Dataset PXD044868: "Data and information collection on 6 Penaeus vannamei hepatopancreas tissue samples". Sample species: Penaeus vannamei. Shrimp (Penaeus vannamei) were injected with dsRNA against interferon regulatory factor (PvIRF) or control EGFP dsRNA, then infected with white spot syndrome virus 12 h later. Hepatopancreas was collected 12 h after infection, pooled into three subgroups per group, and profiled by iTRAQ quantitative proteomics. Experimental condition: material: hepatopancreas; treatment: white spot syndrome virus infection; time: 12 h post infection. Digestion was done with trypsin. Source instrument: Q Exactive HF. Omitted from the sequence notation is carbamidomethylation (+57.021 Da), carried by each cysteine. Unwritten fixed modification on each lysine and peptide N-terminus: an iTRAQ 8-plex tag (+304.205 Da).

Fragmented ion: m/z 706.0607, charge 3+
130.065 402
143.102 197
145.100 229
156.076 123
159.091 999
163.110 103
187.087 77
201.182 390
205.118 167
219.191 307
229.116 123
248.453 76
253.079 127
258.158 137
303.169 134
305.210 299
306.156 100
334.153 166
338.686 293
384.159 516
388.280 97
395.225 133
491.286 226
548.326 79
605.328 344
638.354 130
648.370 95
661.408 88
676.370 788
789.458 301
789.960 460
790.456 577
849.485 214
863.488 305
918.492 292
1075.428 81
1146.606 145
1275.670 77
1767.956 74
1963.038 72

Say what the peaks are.
  205.12 y2 +VS
  491.29 b1 +W
  605.33 b2 +N
  676.37 b3 +A
  789.46 b4 +I
  918.49 b5 +E
  1146.61 b7 +LD
  789.96 b8^2 +K
  863.49 b9^2 +F
  648.37 a3
  229.12 int. LD
  306.16 int. FW-28
  334.15 int. FW
  790.46 int. ELDK
  159.09 immonium W
  305.21 cleaved tag

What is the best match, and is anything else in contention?
1. WNAIELDKFWVS (secure)

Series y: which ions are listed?
y2.